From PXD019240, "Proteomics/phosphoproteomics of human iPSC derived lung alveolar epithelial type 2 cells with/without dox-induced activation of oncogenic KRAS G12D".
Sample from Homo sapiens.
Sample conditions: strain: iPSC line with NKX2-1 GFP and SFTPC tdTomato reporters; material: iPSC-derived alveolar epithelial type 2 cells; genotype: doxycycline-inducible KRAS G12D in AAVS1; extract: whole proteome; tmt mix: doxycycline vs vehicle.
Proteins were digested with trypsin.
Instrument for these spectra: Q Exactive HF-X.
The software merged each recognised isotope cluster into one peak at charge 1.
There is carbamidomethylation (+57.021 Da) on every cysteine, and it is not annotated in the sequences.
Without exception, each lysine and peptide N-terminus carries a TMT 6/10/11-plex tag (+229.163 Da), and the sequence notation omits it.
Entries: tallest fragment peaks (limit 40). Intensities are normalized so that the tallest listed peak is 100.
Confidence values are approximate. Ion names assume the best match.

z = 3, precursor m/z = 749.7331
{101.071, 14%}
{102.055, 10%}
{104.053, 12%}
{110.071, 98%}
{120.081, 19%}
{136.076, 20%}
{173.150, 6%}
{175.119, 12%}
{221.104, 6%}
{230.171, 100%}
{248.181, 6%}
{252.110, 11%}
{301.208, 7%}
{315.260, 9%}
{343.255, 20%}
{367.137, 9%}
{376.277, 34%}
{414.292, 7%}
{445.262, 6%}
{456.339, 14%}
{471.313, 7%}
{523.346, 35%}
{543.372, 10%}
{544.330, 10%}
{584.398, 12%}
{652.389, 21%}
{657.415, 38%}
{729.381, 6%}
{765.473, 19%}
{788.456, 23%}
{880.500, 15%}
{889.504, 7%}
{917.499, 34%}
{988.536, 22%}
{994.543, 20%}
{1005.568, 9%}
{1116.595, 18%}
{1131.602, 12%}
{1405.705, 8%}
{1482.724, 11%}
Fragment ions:
101.071 → Imm-Q
102.055 → Imm-E
104.053 → Imm-M
110.071 → Imm-H
120.081 → Imm-F
230.171 → whole tag
252.110 → internal HN
315.260 → a(1)
343.255 → b(1)
367.137 → internal HND
376.277 → y(1)
456.339 → b(2)
523.346 → y(2)
543.372 → b(3)
652.389 → y(3)
657.415 → b(4)
765.473 → y(4)
788.456 → b(5)
880.500 → y(5)
889.504 → a(6)
917.499 → b(6)
988.536 → b(7)
994.543 → y(6)
1116.595 → b(8)
1131.602 → y(7)
1482.724 → b(11)
Likeliest peptide: LLSNMEAQHNDLEFK
Posterior probability: 99%
Other contenders: none in contention
Modifications: only the fixed ones
Chemical formula: C93[13C]8H161N23[15N]2O30S
Monoisotopic mass: 2246.1771 Da
Backbone bonds with an ion: 14 of 14
Neutral mass: 2246.177 Da